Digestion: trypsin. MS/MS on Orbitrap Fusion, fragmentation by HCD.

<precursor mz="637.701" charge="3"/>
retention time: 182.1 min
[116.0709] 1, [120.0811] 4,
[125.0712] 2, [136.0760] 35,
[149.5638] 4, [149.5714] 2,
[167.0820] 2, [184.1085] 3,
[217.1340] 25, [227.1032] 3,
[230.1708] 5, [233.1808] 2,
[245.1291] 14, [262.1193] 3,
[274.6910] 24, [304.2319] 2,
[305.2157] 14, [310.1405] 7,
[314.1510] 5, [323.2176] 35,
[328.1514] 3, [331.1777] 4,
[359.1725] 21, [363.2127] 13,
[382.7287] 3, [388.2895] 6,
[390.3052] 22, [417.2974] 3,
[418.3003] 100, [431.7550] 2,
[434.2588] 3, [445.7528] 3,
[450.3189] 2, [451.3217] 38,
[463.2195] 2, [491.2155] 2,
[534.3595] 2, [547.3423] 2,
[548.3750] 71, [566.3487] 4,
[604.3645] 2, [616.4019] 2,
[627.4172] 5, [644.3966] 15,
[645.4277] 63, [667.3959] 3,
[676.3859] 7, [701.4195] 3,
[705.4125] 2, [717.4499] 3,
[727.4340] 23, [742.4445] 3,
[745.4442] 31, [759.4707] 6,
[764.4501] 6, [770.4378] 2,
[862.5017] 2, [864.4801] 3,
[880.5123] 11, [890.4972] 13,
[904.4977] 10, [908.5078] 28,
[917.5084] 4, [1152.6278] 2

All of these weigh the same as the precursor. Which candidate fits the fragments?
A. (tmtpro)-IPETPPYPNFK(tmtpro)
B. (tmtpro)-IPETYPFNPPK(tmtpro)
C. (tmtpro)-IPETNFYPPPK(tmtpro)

(B)

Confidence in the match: near certain
Peaks accounted for: 451.32 is y1, 548.38 is y2, 274.69 is y2++, 645.43 is y3, 323.22 is y3++, 759.47 is y4, 418.30 is b1, 644.40 is b3, 745.44 is b4, 908.51 is b5, 1152.63 is b7, 627.42 is y3-H2O, 742.44 is y4-NH3, 727.43 is b4-H2O, 890.50 is b5-H2O, 390.31 is a1, 616.40 is a3, 717.45 is a4, 880.51 is a5, 217.13 is int(PF-CO), 227.10 is int(PE), 245.13 is int(PF), 262.12 is int(FN), 310.14 is int(PET-H2O), 328.15 is int(PET), 359.17 is int(PFN), 491.22 is int(PETY), 120.08 is immonium F, 136.08 is immonium Y, 305.22 is cleaved tag